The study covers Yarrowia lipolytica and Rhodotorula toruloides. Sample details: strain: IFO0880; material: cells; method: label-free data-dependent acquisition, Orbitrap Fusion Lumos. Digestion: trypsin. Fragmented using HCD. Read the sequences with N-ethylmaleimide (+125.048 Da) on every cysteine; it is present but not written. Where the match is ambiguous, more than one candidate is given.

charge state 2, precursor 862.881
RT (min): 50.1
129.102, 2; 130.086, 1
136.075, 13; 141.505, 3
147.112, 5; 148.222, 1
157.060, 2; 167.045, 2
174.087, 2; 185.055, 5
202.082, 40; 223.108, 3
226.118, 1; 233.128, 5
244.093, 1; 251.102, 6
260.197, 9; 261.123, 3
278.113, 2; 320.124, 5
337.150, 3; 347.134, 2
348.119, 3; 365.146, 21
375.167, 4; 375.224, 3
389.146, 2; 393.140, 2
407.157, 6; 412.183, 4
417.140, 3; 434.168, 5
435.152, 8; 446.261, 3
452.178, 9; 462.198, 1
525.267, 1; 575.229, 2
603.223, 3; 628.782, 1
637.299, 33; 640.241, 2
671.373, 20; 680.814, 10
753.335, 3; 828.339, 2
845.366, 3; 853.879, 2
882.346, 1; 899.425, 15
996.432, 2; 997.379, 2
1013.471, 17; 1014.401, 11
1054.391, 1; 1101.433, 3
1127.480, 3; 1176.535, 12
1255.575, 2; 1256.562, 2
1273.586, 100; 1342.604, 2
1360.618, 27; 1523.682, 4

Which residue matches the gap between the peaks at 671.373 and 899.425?
The gap comes to 228.052. The residue that fits is cysteine (C) with N-ethylmaleimide, residue mass 228.057.

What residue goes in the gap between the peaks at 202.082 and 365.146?
A gap of 163.064 fits tyrosine (Y), residue mass 163.063.

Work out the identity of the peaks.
[(1273.586, "y10"), (202.082, "b2"), (637.299, "y10 2+"), (1360.618, "y11"), (365.146, "b3"), (671.373, "y6"), (1013.471, "y8"), (899.425, "y7"), (136.075, "Y immonium"), (1176.535, "y9"), (680.814, "y11 2+"), (260.197, "y2"), (452.178, "b4"), (435.152, "b4-NH3"), (251.102, "internal YS"), (434.168, "b4-H2O"), (147.112, "y1"), (233.128, "internal PY-CO"), (185.055, "b2-NH3"), (412.183, "internal PQAD"), (1523.682, "y12"), (375.167, "internal PYN"), (446.261, "y4"), (753.335, "y12-H2O 2+"), (375.224, "y3"), (261.123, "internal PY"), (348.119, "b3-NH3"), (603.223, "internal PYNC"), (337.150, "a3"), (223.108, "internal YS-CO"), (1256.562, "y10-NH3"), (1255.575, "y10-H2O"), (174.087, "a2"), (347.134, "b3-H2O"), (853.879, "precursor-H2O 2+"), (129.102, "y1-H2O"), (278.113, "internal NY"), (828.339, "internal PYNCPQ"), (1342.604, "y11-H2O"), (130.086, "y1-NH3"), (628.782, "y10-NH3 2+"), (462.198, "internal NYSP"), (226.118, "internal PQ"), (1054.391, "b8"), (525.267, "internal PQADI")]

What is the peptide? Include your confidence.
SNYSPYNCPQADIK (near certain)

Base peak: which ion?
Identity of m/z 1273.586: y10 - the last 10 residues (PYNCPQADIK), charge 1+.

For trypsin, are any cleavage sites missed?
Count: 0.

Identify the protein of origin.
Amine oxidase domain-containing protein (AAT19DRAFT_10370, A0A2T0A0I1, Rhodotorula toruloides), residues 333 to 346 (not unique: other genes encoding it, 1).

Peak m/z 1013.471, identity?
m/z 1013.471 is identified as y8, representing the last 8 residues (NCPQADIK), charge 1+.